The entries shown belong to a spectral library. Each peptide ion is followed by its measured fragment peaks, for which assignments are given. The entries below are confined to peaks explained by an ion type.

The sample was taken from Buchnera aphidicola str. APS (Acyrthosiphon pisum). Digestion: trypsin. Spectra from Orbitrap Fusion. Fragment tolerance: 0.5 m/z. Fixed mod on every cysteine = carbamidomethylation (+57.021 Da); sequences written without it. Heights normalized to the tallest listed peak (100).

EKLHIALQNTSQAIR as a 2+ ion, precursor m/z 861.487
```text
{"mz": 175.2, "int": 37} (y1)
{"mz": 508.5, "int": 31} (b4)
{"mz": 676.6, "int": 46} (y12(2+))
{"mz": 692.5, "int": 22} (b6)
{"mz": 789.5, "int": 18} (y7)
{"mz": 805.4, "int": 22} (b7)
{"mz": 852.7, "int": 41} (precursor-18(2+))
{"mz": 917.5, "int": 27} (y8)
{"mz": 1030.6, "int": 25} (y9)
{"mz": 1101.7, "int": 100} (y10)
{"mz": 1102.6, "int": 35} (y10+i)
{"mz": 1214.8, "int": 37} (y11)
```
Match probability: 0.98